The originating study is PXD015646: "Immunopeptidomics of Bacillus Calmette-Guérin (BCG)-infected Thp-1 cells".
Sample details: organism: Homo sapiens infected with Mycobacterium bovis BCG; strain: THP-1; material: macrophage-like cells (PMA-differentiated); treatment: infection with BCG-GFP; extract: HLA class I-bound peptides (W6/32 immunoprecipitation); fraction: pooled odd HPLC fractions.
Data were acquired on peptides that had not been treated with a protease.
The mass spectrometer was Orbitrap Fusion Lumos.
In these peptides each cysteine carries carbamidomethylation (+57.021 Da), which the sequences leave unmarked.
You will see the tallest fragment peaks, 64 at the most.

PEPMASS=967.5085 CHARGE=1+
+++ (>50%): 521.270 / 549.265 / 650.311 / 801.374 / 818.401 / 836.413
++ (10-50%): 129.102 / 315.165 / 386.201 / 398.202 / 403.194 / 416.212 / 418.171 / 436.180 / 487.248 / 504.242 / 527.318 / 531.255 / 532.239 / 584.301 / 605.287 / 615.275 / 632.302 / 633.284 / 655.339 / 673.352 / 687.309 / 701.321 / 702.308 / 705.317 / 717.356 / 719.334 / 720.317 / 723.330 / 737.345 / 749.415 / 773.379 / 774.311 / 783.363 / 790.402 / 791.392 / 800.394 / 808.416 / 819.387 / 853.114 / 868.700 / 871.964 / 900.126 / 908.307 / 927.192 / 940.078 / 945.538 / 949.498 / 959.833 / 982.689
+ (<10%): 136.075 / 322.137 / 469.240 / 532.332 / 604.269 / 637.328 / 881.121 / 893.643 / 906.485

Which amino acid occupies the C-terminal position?
Leucine or isoleucine (L/I).

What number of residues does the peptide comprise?
9 residues long.

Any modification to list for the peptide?
Nope.

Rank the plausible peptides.
1) YASNITSVL	99%

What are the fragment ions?
136.075 = Imm-Y, 315.165 = int(SNI), 322.137 = b3, 386.201 = int(ASNI), 416.212 = int(SNIT), 418.171 = b4-H2O, 436.180 = b4, 521.270 = a5, 531.255 = b5-H2O, 532.239 = b5-NH3, 532.332 = y5, 549.265 = b5, 632.302 = b6-H2O, 633.284 = b6-NH3, 650.311 = b6, 719.334 = b7-H2O, 720.317 = b7-NH3, 737.345 = b7, 808.416 = a8, 818.401 = b8-H2O, 819.387 = b8-NH3, 836.413 = b8, 949.498 = precursor-H2O